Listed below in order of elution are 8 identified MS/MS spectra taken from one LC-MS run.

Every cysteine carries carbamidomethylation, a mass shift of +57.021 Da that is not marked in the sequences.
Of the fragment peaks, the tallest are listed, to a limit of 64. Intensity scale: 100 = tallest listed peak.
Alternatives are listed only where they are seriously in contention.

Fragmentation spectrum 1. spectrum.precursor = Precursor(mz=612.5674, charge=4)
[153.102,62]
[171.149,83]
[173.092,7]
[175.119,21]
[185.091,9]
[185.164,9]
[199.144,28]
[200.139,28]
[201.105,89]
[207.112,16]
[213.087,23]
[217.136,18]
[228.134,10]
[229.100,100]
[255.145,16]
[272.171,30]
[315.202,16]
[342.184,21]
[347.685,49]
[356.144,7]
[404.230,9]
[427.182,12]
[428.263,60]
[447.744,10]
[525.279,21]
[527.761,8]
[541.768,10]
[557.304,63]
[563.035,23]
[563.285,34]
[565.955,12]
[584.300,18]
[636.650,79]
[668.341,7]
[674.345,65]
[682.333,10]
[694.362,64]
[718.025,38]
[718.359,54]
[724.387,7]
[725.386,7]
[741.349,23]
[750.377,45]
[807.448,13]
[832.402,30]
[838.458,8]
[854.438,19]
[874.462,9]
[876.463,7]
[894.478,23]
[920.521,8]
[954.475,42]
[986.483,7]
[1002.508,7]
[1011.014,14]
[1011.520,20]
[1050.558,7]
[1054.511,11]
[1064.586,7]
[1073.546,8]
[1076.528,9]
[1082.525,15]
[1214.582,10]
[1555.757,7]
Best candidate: VVPMLPDRLSGDLCSLHEGVPR [confident, 99%]
Assigned peaks: y1 at 175.119 | y2 at 272.171 | y4 at 428.263 | y5 at 557.304 | y6 at 694.362 | y6^2 at 347.685 | y7 at 807.448 | y7^2 at 404.230 | y8 at 894.478 | y8^2 at 447.744 | y9 at 1054.511 | y9^2 at 527.761 | y10^2 at 584.300 | y15^3 at 565.955 | y17^2 at 954.475 | y17^3 at 636.650 | y18^2 at 1011.014 | y18^3 at 674.345 | y19^2 at 1076.528 | y19^3 at 718.025 | y20^3 at 750.377 | y20^4 at 563.035 | b2 at 199.144 | y2-NH3 at 255.145 | y8-H2O at 876.463 | y18-NH3^2 at 1002.508 | a2 at 171.149 | int(PD-CO) at 185.091 | int(PM-CO) at 201.105 | int(PD) at 213.087 | int(PM) at 229.100 | int(PML) at 342.184 | y20^4 13C at 563.285 | y19^3 13C at 718.359 | y18^2 13C at 1011.520

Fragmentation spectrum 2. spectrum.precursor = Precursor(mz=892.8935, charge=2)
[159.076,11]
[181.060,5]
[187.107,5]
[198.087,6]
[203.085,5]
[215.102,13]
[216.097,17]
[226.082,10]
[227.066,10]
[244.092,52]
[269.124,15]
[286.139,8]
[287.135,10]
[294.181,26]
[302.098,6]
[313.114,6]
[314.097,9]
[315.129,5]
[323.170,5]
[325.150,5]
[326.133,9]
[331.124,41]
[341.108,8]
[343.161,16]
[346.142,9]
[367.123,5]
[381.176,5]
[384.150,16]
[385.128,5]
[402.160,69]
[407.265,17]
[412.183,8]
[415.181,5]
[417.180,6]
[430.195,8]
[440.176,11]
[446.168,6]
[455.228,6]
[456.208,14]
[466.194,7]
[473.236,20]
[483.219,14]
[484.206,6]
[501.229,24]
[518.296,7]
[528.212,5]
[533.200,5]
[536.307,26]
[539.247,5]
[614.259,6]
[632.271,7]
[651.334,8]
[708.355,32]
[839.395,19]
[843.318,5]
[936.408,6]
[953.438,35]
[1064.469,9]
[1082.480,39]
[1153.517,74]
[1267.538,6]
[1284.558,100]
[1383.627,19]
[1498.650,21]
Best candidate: ASQDVMAENMGDELFK [confident, 99%]
Assigned peaks: y2 at 294.181 | y3 at 407.265 | y4 at 536.307 | y5 at 651.334 | y6 at 708.355 | y7 at 839.395 | y8 at 953.438 | y9 at 1082.480 | y10 at 1153.517 | y11 at 1284.558 | y12 at 1383.627 | y13 at 1498.650 | b2 at 159.076 | b3 at 287.135 | b4 at 402.160 | b5 at 501.229 | b6 at 632.271 | y4-H2O at 518.296 | y8-NH3 at 936.408 | y9-H2O at 1064.469 | y11-NH3 at 1267.538 | b3-H2O at 269.124 | b4-H2O at 384.150 | b5-H2O at 483.219 | b5-NH3 at 484.206 | b6-H2O at 614.259 | a5 at 473.236 | int(DV-CO) at 187.107 | int(SQ-H2O) at 198.087 | int(MA) at 203.085 | int(DV) at 215.102 | int(SQ) at 216.097 | int(QD) at 244.092 | int(GDE) at 302.098 | int(SQD-H2O) at 313.114 | int(AEN) at 315.129 | int(SQD) at 331.124 | int(QDV) at 343.161 | int(DVM) at 346.142 | int(GDEL) at 415.181 | int(DVMA) at 417.180 | int(SQDV) at 430.195 | int(MAEN) at 446.168

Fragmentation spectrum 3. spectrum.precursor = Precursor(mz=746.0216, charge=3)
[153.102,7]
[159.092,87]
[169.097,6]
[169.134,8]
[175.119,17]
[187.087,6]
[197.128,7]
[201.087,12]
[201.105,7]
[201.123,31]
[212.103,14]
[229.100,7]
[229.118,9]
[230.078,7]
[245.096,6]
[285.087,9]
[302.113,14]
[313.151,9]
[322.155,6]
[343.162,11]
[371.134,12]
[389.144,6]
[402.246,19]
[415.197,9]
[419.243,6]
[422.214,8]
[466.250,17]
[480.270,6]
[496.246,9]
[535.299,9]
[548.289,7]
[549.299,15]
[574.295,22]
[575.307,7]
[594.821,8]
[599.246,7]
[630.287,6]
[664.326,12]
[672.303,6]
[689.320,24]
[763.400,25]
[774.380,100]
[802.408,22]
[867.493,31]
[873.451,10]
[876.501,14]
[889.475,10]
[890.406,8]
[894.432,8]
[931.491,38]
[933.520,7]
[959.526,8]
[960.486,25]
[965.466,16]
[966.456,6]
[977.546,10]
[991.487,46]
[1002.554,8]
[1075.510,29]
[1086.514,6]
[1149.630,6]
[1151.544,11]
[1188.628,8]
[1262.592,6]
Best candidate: AEAPAWCFVNVPMVDVSSTR [probable, 90%]
Assigned peaks: y1 at 175.119 | y5 at 549.299 | y6 at 664.326 | y7 at 763.400 | y8 at 894.432 | y9 at 991.487 | y9^2 at 496.246 | b2 at 201.087 | y15-NH3^2 at 890.406 | imm. W at 159.092
Probably mixed in: NGIHILDLTQTVPM[+15.9949]LDQALK, 3+, precursor 746.07. Ions: b4 at 422.214 | b5 at 535.299 | y8 at 931.491 | b9 at 977.546

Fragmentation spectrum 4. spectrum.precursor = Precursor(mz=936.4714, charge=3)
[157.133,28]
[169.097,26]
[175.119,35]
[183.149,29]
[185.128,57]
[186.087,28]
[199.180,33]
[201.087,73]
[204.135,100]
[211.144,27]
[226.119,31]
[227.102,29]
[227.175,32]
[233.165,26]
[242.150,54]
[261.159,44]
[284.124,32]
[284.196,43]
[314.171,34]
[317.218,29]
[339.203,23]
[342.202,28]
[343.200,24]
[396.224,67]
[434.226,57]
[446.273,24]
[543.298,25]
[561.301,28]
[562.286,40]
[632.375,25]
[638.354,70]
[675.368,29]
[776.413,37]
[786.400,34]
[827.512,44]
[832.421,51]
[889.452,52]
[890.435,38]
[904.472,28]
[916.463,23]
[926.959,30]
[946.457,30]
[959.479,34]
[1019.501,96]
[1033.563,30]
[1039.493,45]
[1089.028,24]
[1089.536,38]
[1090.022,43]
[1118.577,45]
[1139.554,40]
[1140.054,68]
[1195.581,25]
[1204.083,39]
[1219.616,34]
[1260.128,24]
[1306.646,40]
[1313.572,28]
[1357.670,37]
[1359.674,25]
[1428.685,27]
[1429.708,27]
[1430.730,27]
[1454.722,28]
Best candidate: LFLNDVEGAPLGQFSTVDQTLQTEGK [probable, 90%]
Assigned peaks: y2 at 204.135 | y4 at 434.226 | y5 at 562.286 | y6 at 675.368 | y7 at 776.413 | y8 at 904.472 | y9 at 1019.501 | y10 at 1118.577 | y11 at 1219.616 | y12 at 1306.646 | b2 at 261.159 | b9 at 959.479 | y17-NH3^2 at 916.463 | a2 at 233.165 | int(GAP) at 226.119 | int(GAPL) at 339.203 | int(QTL) at 343.200 | int(PLGQ) at 396.224

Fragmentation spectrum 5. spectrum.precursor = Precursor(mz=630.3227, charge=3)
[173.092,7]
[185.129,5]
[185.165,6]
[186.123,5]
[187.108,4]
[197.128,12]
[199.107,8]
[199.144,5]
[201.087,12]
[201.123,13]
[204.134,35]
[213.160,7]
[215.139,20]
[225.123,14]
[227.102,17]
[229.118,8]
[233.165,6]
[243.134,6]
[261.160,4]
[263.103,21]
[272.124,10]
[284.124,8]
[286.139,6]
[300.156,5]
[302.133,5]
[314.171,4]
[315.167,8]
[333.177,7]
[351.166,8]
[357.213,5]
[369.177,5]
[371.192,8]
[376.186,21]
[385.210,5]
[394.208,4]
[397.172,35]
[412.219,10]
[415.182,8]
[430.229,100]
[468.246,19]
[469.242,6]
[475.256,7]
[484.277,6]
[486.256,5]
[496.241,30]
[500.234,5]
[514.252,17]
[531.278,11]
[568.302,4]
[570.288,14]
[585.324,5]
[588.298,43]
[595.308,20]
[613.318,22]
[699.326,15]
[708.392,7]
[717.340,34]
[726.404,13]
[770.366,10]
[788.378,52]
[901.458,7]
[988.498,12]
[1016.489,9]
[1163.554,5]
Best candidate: ELGDVVLFDIAEGTPEGK [confident, 99%]
Assigned peaks: y2 at 204.134 | y3 at 333.177 | y4 at 430.229 | y5 at 531.278 | y6 at 588.298 | y7 at 717.340 | y8 at 788.378 | y9 at 901.458 | y10 at 1016.489 | y11 at 1163.554 | b2 at 243.134 | b3 at 300.156 | b4 at 415.182 | b5 at 514.252 | b6 at 613.318 | b7 at 726.404 | b9 at 988.498 | y2-H2O at 186.123 | y2-NH3 at 187.108 | y3-H2O at 315.167 | y4-H2O at 412.219 | y6-H2O at 570.288 | y6-NH3^2 at 286.139 | y7-H2O at 699.326 | y8-H2O at 770.366 | y10-NH3^2 at 500.234 | b2-H2O at 225.123 | b4-H2O at 397.172 | b5-H2O at 496.241 | b6-H2O at 595.308 | b7-H2O at 708.392 | a2 at 215.139 | a5 at 486.256 | a6 at 585.324 | int(AE-CO) at 173.092 | int(IA) at 185.129 | int(VL-CO) at 185.165 | int(TP) at 199.107 | int(VV) at 199.144 | int(AE) at 201.087 | int(DI-CO) at 201.123 | int(VL) at 213.160 | int(PE) at 227.102 | int(DI) at 229.118 | int(LF-CO) at 233.165 | int(LF) at 261.160 | int(FD) at 263.103 | int(GDV) at 272.124 | int(PEG) at 284.124 | int(DVV) at 314.171 | int(GDVV) at 371.192 | int(LFD) at 376.186 | int(LGDV) at 385.210 | int(VLFD) at 475.256

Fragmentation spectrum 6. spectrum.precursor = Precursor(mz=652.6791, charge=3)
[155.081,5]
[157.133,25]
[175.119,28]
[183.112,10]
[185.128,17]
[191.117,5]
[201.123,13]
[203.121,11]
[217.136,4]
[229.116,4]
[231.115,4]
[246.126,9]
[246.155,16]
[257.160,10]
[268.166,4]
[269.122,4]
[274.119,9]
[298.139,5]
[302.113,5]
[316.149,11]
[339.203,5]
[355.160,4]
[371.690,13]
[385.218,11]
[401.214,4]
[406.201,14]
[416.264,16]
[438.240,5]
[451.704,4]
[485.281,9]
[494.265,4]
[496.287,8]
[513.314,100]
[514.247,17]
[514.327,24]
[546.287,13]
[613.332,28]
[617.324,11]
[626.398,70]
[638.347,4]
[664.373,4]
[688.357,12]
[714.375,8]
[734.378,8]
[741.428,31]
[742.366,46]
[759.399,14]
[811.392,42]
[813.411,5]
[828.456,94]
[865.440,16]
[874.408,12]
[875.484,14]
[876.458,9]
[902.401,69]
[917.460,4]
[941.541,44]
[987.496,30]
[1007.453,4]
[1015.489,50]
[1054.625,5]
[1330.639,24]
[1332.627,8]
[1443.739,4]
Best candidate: RLDEVECIISDLPGIAR [confident, 99%]
Assigned peaks: y1 at 175.119 | y2 at 246.155 | y4 at 416.264 | y5 at 513.314 | y5^2 at 257.160 | y6 at 626.398 | y7 at 741.428 | y8 at 828.456 | y9 at 941.541 | y10 at 1054.625 | b3 at 385.218 | b5 at 613.332 | b6 at 742.366 | b6^2 at 371.690 | b7 at 902.401 | b7^2 at 451.704 | b8 at 1015.489 | b11 at 1330.639 | y5-NH3 at 496.287 | a6 at 714.375 | a7 at 874.408 | a8 at 987.496 | int(PG) at 155.081 | int(IS-H2O) at 183.112 | int(IS) at 201.123 | int(LD) at 229.116 | int(CI-CO) at 246.126 | int(LPG) at 268.166 | int(CI) at 274.119 | int(ISD-H2O) at 298.139 | int(ISD) at 316.149 | int(PGIA) at 339.203
Probably mixed in: ALGDVTVLAAGASAAAAGEAAAK, 3+, precursor 652.69. Ions: b2 at 185.128 | y6 at 546.287 | y7 at 617.324 | y8 at 688.357 | y9 at 759.399

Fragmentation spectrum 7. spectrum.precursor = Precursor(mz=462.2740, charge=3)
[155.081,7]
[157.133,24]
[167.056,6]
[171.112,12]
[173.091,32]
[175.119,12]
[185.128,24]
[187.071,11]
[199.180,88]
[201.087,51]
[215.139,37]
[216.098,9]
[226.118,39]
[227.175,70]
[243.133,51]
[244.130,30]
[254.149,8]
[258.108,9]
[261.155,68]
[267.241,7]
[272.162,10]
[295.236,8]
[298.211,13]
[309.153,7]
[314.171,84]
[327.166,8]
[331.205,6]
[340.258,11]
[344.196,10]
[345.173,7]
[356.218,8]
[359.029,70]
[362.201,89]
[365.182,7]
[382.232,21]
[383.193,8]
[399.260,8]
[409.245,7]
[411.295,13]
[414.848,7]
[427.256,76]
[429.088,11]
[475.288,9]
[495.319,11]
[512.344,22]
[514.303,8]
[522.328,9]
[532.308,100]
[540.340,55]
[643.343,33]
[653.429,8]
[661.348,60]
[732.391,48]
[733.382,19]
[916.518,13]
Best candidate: LLLEALAEGLTNK [confident, 99%]
Assigned peaks: y2 at 261.155 | y3 at 362.201 | y4 at 475.288 | y5 at 532.308 | y6 at 661.348 | y7 at 732.391 | y9 at 916.518 | b2 at 227.175 | b3 at 340.258 | b5 at 540.340 | b6 at 653.429 | y2-NH3 at 244.130 | y3-H2O at 344.196 | y3-NH3 at 345.173 | y3-NH3^2 at 173.091 | y5-H2O at 514.303 | y6-H2O at 643.343 | b5-H2O at 522.328 | a2 at 199.180 | a5 at 512.344 | int(AL-CO) at 157.133 | int(GL) at 171.112 | int(AL) at 185.128 | int(EG) at 187.071 | int(EA) at 201.087 | int(LT) at 215.139 | int(TN) at 216.098 | int(LE) at 243.133 | int(GLT-H2O) at 254.149 | int(AEG) at 258.108 | int(GLT) at 272.162 | int(LEA) at 314.171 | int(LLE) at 356.218 | int(LLEA) at 427.256

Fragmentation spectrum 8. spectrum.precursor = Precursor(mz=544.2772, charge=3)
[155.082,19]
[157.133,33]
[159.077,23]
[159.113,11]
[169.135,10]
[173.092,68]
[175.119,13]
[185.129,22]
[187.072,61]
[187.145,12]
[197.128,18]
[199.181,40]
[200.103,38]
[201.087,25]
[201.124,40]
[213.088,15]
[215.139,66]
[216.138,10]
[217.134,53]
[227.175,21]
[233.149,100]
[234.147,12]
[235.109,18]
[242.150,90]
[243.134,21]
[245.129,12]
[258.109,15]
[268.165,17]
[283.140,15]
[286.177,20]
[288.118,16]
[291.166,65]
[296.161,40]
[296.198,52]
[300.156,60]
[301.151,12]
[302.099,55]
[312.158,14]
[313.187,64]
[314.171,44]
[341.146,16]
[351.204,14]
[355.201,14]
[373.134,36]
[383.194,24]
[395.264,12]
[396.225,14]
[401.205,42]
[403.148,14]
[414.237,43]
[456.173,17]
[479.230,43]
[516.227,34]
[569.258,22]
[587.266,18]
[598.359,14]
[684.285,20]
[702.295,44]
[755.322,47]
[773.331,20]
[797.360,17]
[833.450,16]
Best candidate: ADLTADDALEALQATL [probable, 90%]
Assigned peaks: y2 at 233.149 | b2 at 187.072 | b3 at 300.156 | b4 at 401.205 | b6 at 587.266 | b7 at 702.295 | b8 at 773.331 | y2-H2O at 215.139 | y3-H2O at 286.177 | y4-H2O at 414.237 | y6-H2O at 598.359 | b4-H2O at 383.194 | b6-H2O at 569.258 | b7-H2O at 684.285 | b8-H2O at 755.322 | a2 at 159.077 | int(QAT-H2O) at 283.140 | int(TAD) at 288.118 | int(ALE-H2O) at 296.161 | int(QAT) at 301.151 | int(ADD) at 302.099 | int(ALQ) at 313.187 | int(ALE) at 314.171 | int(ADDA) at 373.134 | int(TADD) at 403.148

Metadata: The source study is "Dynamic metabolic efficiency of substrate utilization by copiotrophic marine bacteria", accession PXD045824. The study covers Alteromonas macleodii and Ruegeria pomeroyi DSS-3. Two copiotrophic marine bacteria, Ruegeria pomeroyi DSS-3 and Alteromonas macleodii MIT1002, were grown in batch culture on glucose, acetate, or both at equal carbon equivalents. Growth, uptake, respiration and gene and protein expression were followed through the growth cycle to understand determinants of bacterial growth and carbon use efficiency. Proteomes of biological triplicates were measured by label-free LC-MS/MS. Sample details: strain: DSS-3; material: cells; medium: acetate. The proteins had been digested by trypsin. Spectra were acquired on Orbitrap Fusion.